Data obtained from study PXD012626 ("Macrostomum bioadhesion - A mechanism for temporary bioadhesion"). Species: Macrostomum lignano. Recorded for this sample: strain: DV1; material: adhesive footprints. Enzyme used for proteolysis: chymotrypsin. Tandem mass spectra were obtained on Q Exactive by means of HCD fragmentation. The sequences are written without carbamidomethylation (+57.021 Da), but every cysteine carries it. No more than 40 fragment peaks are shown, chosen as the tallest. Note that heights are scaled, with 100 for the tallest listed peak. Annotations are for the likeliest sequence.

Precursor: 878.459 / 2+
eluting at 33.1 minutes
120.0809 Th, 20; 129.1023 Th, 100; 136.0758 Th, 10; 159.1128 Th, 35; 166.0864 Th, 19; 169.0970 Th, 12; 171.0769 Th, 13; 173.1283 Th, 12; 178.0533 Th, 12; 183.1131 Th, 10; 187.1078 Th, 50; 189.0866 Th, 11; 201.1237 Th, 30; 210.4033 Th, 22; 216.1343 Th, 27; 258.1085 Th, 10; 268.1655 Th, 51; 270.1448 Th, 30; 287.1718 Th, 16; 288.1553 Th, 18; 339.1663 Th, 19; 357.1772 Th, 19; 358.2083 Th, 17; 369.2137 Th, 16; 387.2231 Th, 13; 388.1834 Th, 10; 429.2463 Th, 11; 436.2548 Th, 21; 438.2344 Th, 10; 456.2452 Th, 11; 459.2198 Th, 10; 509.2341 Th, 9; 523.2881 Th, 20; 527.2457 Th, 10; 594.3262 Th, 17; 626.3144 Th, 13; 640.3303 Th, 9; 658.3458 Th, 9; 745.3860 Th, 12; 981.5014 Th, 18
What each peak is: 166.09 (y1 +F) | 436.25 (y4 +KAA) | 523.29 (y5 +S) | 594.33 (y6 +A) | 981.50 (y10) | 187.11 (b2 +VS) | 387.22 (b4 +VT) | 169.10 (b2-H2O) | 268.17 (b3-H2O) | 369.21 (b4-H2O) | 456.25 (b5-H2O) | 159.11 (a2) | 270.14 (internal-SVT-H2O) | 287.17 (internal-ASK) | 288.16 (internal-SVT) | 358.21 (internal-ASKA) | 388.18 (internal-SSNV) | 120.08 (immonium F)
First choice: VSVTSSTISSNVASKAAF [very likely]
Molecular formula: C75H126N20O28
Bond coverage: 7 of 17
From protein: Keratin, type II cytoskeletal 2 epidermal (KRT2, P35908)
Location: 501-518